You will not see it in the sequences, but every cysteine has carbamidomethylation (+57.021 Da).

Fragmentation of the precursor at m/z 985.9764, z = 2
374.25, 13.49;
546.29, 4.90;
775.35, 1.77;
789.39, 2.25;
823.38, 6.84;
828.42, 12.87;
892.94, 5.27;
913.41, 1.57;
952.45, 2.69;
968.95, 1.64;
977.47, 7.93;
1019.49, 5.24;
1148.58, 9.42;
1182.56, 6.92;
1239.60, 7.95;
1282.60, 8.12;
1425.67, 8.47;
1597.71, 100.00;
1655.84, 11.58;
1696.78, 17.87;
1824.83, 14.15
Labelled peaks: 374.25: y4; 546.29: y6; 789.39: y8; 823.38: b6; 828.42: y15(2+); 892.94: y16(2+); 952.45: y9; 977.47: parent-17(2+); 1019.49: b8; 1148.58: y11; 1182.56: b9; 1239.60: b10; 1425.67: b11; 1597.71: b13; 1655.84: y15; 1696.78: b14; 1824.83: b16
Sequences that fit: {"WEYSTRPVYGWGDVGAK": "very strong, 99%"}
Formula: C92H127N23O26 | Calculated monoisotopic mass: 1969.9323 Da | Share of listed intensity explained: 95% | Bond coverage: 10 of 16 | Neutral mass: 1969.938 Da | Order taken from the database: Y3-R6, P7-V8, G12-D13, G15-A16

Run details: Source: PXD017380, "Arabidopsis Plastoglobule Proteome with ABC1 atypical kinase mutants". Taxon: Arabidopsis thaliana. Conditions of this sample: strain: Col-0; time: 2.5 weeks growth; medium: soil, 16 hour photoperiod. The digest was prepared with trypsin. Measured on Q Exactive.